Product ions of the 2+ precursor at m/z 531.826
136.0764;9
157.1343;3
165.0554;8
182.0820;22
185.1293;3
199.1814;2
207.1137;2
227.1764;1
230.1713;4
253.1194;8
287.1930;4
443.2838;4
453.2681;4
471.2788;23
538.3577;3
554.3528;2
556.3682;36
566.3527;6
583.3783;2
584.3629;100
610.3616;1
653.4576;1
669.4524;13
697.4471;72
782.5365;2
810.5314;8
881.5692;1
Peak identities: {"y1": 182.0820, "y2": 253.1194, "b1": 287.1930, "b3": 471.2788, "b4": 584.3629, "b5": 697.4471, "b6": 810.5314, "b7": 881.5692, "b3-18": 453.2681, "b4-18": 566.3527, "a3": 443.2838, "a4": 556.3682, "a5": 669.4524, "a6": 782.5365, "int IA-28": 157.1343, "int IA": 185.1293, "int II-28": 199.1814, "int II": 227.1764, "imm(Y)": 136.0764, "tag ion": 230.1713}
Candidate: (tmt)-GPSIIIAY
Confidence: 0.99
Next best: none close
Calculated mass: 1061.6324 Da
Bonds covered: 6 of 7
Specificity: one end was not made by the enzyme
Residues the ladder does not order: P2-S3

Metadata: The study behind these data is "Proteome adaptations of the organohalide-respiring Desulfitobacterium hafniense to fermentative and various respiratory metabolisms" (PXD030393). The sample originates from Desulfitobacterium hafniense DCB-2. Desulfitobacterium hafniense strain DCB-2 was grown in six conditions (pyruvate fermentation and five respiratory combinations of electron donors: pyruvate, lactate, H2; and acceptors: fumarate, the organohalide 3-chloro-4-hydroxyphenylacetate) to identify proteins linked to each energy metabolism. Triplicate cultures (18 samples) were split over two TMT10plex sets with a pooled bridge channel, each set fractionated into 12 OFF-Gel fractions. Recorded for this sample: strain: DCB-2; material: cells; extract: OFF-Gel peptide fraction; fraction: 04. The protein sample was treated with trypsin for digestion. Instrument: Orbitrap Fusion Lumos; fragmentation: HCD.